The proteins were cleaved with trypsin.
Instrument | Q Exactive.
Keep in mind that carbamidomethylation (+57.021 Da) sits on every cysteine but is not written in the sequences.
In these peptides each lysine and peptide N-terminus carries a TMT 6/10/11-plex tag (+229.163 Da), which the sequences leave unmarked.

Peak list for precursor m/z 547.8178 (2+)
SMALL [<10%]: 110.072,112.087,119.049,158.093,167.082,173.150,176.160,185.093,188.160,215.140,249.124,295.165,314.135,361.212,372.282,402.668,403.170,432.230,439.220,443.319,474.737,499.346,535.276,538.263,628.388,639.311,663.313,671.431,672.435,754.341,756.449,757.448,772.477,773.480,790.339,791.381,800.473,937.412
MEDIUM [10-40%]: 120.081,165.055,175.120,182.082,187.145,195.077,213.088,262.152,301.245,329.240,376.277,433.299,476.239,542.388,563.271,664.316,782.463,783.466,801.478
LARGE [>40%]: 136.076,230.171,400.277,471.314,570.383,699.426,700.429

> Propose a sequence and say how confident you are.
VAAVETLY
How sure: very high

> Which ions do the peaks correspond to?
136.076 imm Y; 182.082 y1; 187.145 internal-TL-CO; 215.140 internal-TL; 230.171 cleaved tag; 295.165 y2; 301.245 a1; 329.240 b1; 372.282 a2; 400.277 b2; 443.319 a3; 471.314 b3; 542.388 a4; 570.383 b4; 671.431 a5; 699.426 b5; 772.477 a6; 782.463 b6-H2O; 800.473 b6

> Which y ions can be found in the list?
y1 and y2.

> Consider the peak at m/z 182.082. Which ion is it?
m/z 182.082 is due to y1, that is, the last residue (Y), charge 1+.

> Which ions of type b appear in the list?
b1, b2, b3, b4, b5 and b6.

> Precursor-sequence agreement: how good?
Calc. m/z 547.8184, error -1.1 ppm.